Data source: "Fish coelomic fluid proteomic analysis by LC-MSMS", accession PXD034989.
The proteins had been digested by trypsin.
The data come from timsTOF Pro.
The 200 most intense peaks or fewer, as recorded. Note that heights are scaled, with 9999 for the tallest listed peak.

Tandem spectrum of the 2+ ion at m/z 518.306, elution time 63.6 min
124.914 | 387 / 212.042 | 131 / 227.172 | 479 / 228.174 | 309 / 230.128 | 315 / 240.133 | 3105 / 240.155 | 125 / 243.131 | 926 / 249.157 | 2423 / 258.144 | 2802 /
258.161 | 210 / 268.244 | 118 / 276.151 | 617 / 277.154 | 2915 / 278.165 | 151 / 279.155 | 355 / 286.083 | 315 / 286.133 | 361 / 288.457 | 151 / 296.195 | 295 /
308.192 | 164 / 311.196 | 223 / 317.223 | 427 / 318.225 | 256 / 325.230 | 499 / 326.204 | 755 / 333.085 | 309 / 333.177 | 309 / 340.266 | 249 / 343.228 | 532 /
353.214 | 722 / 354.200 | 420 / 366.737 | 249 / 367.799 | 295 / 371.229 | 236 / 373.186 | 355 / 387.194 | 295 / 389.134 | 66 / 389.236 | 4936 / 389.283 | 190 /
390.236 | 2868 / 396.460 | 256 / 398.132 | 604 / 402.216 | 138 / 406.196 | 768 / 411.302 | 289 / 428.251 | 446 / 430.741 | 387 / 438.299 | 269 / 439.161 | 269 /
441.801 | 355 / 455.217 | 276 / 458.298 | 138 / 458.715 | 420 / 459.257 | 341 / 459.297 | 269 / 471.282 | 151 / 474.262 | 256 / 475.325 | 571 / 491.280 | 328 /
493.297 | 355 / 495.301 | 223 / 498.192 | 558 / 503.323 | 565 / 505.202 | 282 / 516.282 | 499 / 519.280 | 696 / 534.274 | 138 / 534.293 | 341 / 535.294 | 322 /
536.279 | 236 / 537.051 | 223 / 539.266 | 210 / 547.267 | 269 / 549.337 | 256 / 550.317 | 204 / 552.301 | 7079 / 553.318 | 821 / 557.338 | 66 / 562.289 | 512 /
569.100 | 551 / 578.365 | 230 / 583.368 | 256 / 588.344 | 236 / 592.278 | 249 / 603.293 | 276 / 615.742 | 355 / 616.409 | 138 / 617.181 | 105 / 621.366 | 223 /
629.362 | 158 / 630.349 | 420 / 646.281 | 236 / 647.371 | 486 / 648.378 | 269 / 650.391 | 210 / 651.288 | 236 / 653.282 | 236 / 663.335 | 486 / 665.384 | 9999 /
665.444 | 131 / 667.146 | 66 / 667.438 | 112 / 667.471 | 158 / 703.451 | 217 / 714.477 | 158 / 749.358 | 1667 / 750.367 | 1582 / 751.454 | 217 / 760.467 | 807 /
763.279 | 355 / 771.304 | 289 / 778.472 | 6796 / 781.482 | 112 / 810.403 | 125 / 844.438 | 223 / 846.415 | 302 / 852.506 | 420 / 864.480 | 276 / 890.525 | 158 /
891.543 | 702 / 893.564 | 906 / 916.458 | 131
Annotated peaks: 240.13 = b3-H2O | 243.13 = internal LE | 249.16 = internal LY-CO | 258.14 = b3 | 276.15 = y2 | 277.15 = internal LY | 353.21 = b4-H2O | 371.23 = b4 | 389.24 = y3 | 390.24 = internal ILY | 406.20 = internal YLE | 503.32 = internal LILY | 519.28 = internal LYLE | 534.29 = y4-H2O | 552.30 = y4 | 629.36 = b6-H2O | 647.37 = b6 | 648.38 = b6 isotope | 665.38 = y5 | 760.47 = b7 | 778.47 = y6 | 891.54 = y7
Call: GSLILYLEK, probability 99%
Mods: none
Molecular formula: C49H82N10O14
Intensity explained: 61%
Bond coverage: 6 of 8
Neutral mass: 1034.597 Da
Residues whose order the peaks leave open: G1-S2, E8-K9